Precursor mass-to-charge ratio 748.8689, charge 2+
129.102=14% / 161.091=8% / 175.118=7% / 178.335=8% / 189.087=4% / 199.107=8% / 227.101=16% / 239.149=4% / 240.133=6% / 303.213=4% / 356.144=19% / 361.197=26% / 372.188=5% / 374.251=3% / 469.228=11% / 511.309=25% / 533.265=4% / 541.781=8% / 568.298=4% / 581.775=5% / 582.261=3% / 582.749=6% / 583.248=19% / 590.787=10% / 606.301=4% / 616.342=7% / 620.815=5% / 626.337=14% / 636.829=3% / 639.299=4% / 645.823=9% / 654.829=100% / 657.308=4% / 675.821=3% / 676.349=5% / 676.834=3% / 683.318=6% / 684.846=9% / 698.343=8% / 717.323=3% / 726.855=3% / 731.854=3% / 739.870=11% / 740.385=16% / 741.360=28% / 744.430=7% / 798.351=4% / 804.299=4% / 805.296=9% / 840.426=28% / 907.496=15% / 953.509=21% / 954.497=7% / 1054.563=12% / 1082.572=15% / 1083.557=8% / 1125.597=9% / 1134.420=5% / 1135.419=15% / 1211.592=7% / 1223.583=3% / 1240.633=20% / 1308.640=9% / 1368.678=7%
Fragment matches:
- y2 +RK, 303.213
- y3 +A, 374.251
- y4 +H, 511.309
- y5 +D, 626.337
- y6 +N(+0.98), 741.360
- y7 +V, 840.426
- y8 +L, 953.509
- y9 +E, 1082.572
- y9 2+, 541.781
- y10 +E, 1211.592
- y10 2+, 606.301
- y11 +P, 1308.640
- y11 2+, 654.829
- y12 2+ +S, 698.343
- b2 +TS, 189.087
- b6, 657.308
- b12 2+, 675.821
- y1-H2O, 129.102
- y9-NH3 2+, 533.265
- y11-H2O 2+, 645.823
- b6-H2O, 639.299
- a2, 161.091
- precursor-H2O 2+, 739.870
- int PE-CO, 199.107
- int PE, 227.101
- int PEE, 356.144
- int PEEL, 469.228
- int PEELV, 568.298
- int PEELVN(+0.98), 683.318
Likeliest peptide: TSPEELVN(+0.98)DHARK
Posterior probability: 99%
Not ruled out: none
Modifications: deamidation on N8
Calculated mass: 1495.7267 Da
Intensity explained: 59%
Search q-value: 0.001
Protein: Sperm protein associated with the nucleus on the X chromosome D (SPANXD, Q9BXN6)
Order not fixed by the main ion series: none

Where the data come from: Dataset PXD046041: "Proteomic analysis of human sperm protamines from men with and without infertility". Taxon: Homo sapiens. Sample conditions: material: sperm; extract: acid-extracted protamines, gel bands of protamine 1 and 2. Cleavage enzyme: trypsin. Spectra from Orbitrap Fusion Lumos.